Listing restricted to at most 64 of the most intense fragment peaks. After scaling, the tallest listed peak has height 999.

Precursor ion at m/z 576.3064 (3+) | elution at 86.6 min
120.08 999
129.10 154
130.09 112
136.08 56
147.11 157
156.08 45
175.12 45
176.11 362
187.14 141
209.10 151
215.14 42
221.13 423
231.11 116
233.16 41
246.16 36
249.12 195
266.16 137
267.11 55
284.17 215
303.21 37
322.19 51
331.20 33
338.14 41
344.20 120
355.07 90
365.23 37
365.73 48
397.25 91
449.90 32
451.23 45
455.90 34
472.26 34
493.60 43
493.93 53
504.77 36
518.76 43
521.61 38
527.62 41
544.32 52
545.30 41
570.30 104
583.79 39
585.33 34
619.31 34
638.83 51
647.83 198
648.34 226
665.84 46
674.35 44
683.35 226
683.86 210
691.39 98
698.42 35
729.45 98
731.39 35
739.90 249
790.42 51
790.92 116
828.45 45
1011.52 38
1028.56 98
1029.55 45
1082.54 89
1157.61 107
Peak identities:
imm F	120.08
a2	221.13
y12(2+)	739.90
y10(2+) isotope	648.34
y11(2+)	683.35
y2	284.17
y10(2+)	647.83
b2	249.12
y1	147.11
y1-H2O	129.10
int. AH	209.10
int. TI-CO	187.14
y2-H2O	266.16
b3-H2O	344.20
b2-H2O	231.11
y1-NH3	130.09
y9	1157.61
b5	570.30
y8	1028.56
y5	691.39
y3	397.25
int. HE	267.11
y12(3+) isotope	493.93
y4	544.32
int. IAH	322.19
y10-H2O(2+)	638.83
y13(2+)	790.42
b11(2+)	665.84
y6	828.45
int. IAHE	451.23
y11-H2O(2+)	674.35
y12(3+)	493.60
b9(2+)	518.76
int. TI	215.14
int. AHE	338.14
y12-NH3(2+)	731.39
y11(3+)	455.90
Rank 1: FTIAHELSHFFLHK
Assignment confidence: 99%
Alternative assignments: none in contention
Mods: none
Formula: C84H119N21O19
Calculated mass: 1725.8991 Da
Error: -1.0 ppm
Matched intensity: 74%
Protein match: IrrE N-terminal-like domain-containing protein (Pden_0443, A1AZ63)
Organism: Paracoccus denitrificans
Neutral mass: 1725.897 Da

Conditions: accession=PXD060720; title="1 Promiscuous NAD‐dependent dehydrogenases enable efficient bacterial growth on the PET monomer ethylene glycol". The sample is from Paracoccus denitrificans SD1. Sample details: material: cells. Digestion enzyme: trypsin. Spectra were recorded on Orbitrap Exploris 480 using HCD fragmentation.